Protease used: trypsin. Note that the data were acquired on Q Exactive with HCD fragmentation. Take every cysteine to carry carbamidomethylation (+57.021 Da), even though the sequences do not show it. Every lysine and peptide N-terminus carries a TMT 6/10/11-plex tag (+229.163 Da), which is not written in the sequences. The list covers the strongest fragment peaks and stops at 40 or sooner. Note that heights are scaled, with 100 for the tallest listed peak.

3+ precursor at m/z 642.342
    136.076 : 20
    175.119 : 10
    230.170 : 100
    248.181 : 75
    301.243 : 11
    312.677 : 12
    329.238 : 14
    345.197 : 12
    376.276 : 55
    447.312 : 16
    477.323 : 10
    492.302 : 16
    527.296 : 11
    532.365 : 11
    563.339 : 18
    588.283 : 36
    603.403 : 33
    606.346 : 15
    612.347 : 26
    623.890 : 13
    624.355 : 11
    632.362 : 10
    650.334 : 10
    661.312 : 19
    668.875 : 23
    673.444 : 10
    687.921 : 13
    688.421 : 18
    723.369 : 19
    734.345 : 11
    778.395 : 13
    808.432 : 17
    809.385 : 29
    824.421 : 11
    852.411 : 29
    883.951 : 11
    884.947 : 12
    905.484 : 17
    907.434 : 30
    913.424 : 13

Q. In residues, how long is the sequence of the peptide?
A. It has 15 residues.

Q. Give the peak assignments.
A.
175.119	y1
527.296	y5
312.677	y6++
808.432	y8
905.484	y9
650.334	b3
778.395	b4
907.434	b5
136.076	Y immonium
230.170	tag ion

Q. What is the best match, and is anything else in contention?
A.
- YQEQELPPSPPSAPR (confidence 90%)

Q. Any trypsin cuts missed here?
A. Count: 0.

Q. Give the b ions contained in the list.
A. b3, b4 and b5.